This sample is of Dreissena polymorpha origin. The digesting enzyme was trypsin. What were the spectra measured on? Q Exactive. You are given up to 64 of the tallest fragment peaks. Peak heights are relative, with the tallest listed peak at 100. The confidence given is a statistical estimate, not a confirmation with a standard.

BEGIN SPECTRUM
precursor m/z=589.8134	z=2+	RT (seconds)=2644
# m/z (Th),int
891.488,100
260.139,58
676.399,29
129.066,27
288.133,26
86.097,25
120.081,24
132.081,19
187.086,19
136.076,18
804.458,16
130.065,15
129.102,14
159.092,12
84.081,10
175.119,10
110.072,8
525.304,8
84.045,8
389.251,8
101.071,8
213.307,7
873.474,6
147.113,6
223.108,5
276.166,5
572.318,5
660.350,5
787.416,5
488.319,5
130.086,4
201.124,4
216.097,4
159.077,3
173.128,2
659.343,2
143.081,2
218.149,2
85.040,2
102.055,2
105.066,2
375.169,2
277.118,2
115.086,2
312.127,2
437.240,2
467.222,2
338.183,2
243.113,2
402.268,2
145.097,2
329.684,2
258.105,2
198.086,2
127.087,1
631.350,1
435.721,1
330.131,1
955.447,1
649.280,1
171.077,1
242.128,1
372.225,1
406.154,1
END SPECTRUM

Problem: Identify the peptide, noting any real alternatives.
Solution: TWSQSTVLTR (confidence 99%)

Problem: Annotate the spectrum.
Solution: 175.119 y1, 276.166 y2, 389.251 y3, 488.319 y4, 676.399 y6, 804.458 y7, 891.488 y8, 288.133 b2, 375.169 b3, 372.225 y3-NH3, 873.474 y8-H2O, 437.240 y8-H2O++, 260.139 a2, 173.128 int(TV-CO), 198.086 int(SQ-H2O), 201.124 int(TV), 216.097 int(SQ), 84.045 imm. Q-NH3, 86.097 imm. L/I, 101.071 imm. Q, 159.092 imm. W

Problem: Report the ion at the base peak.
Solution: m/z 891.488 is due to y8, that is, the last 8 residues (SQSTVLTR), charge 1+.

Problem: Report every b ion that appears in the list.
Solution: b2 and b3.

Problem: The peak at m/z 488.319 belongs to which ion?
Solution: Peak at m/z 488.319, assigned y4: the last 4 residues (VLTR), charge 1+.

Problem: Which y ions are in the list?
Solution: y1, y2, y3, y4, y6, y7 and y8.